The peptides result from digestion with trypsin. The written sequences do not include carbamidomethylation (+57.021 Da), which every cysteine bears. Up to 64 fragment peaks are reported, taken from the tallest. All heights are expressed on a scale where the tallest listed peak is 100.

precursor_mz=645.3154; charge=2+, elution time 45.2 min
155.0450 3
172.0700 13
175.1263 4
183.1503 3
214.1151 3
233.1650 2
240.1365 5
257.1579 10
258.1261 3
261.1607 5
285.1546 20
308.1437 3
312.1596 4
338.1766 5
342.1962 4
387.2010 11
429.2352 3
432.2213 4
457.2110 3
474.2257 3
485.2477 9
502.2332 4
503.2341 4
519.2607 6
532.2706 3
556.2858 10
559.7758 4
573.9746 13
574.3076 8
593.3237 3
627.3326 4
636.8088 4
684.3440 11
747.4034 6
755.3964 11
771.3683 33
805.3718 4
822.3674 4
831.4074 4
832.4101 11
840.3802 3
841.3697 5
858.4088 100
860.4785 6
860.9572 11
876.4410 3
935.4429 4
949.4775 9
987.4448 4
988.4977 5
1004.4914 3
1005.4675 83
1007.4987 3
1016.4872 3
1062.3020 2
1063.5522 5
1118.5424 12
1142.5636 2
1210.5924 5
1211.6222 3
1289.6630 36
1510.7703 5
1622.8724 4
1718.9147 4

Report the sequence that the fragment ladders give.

The neutral mass of the precursor (m/z 645.3154, 2+) is 1288.616 Da.

y series from the C-terminal end, starting value H2O + H+ (19.018):
y2 338.1766: +319.1588 = a gap that fits R + Y (order open)
y3 485.2477: +147.0711 = F
y4 556.2858: +71.0381 = A
y5 684.3440: +128.0582 = Q
y6 771.3683: +87.0243 = S
y7 858.4088: +87.0405 = S
y8 1005.4675: +147.0587 = F
y9 1118.5424: +113.0749 = L/I
The last y ion falls 171.08 short of MH+, which corresponds to a gap that fits G + N (order open)

b series (read from the N-terminus; start 1.007, a proton):
b2 172.0700: +171.0627 = a gap that fits G + N (order open)
b3 285.1546: +113.0846 = L/I
b4 432.2213: +147.0667 = F
b5 519.2607: +87.0394 = S
b 805.3718: +286.1111 = an unread stretch
Subtracting water and the last b ion from MH+: 466.24 = an unread stretch

Partial sequence: <171.0627>LFSSQAF<319.1588>. L stands for leucine or isoleucine, which have the same mass.

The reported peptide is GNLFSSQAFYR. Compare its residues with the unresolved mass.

Gap 171.0627 -> GN (171.064)
Gap 319.1588 -> YR (319.164)
Its calculated mass is 1288.620 Da, and the precursor gives 1288.616.

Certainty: 0.99
Matched peaks:
- y2, 338.1766
- y3, 485.2477
- y4, 556.2858
- y5, 684.3440
- y6, 771.3683
- y7, 858.4088
- y8, 1005.4675
- y8^2+, 503.2341
- y9, 1118.5424
- y9^2+, 559.7758
- b2, 172.0700
- b3, 285.1546
- b4, 432.2213
- b5, 519.2607
- b8, 805.3718
- y7-H2O, 840.3802
- y7-NH3, 841.3697
- y8-H2O, 987.4448
- b2-NH3, 155.0450
- b5-NH3, 502.2332
- b9-NH3, 935.4429
- a3, 257.1579
- precursor-NH3^2+, 636.8088
- int LF-CO, 233.1650
- int LF, 261.1607